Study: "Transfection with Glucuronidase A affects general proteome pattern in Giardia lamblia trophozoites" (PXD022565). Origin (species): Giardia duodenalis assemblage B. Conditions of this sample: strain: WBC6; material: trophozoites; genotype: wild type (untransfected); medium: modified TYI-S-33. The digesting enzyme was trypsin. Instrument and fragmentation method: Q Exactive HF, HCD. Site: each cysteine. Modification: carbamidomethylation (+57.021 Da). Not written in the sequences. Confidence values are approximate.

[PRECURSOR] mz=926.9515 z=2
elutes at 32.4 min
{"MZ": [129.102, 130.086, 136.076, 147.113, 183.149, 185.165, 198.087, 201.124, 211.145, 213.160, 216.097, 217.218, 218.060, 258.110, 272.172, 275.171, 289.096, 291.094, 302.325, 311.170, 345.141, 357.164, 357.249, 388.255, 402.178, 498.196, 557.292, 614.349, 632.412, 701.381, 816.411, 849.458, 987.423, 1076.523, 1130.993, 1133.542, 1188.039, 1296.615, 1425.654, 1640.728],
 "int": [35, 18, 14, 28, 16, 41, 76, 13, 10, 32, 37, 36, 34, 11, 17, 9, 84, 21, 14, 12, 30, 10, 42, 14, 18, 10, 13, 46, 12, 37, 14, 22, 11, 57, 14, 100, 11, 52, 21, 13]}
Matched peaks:
  147.113 y1 +K
  275.171 y2 +Q
  388.255 y3 +L
  614.349 y5 +PE
  701.381 y6 +S
  816.411 y7 +D
  1076.523 y9 +PY
  1133.542 y10 +G
  1296.615 y11 +Y
  1425.654 y12 +E
  1640.728 y14 +SQ
  213.160 b2 +VL
  557.292 b5 +SQE
  129.102 y1-H2O
  130.086 y1-NH3
  185.165 a2
  198.087 int(SQ-H2O)
  201.124 int(LS)
  216.097 int(SQ)
  258.110 int(QE)
  345.141 int(SQE)
  136.076 Y immonium
Interpretation: VLSQEYGPYDSPELQK, probability 0.99
Modified residues: none
Calculated monoisotopic mass: 1851.8891 Da
Precursor mass error: -0.3 ppm
Matched intensity: 64%
Cleavages seen: 11 of 15
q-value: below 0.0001
Observed mass: 1851.888 Da
Stretches of unproven order: V1-L2, S3-Q4, P8-Y9, P12-E13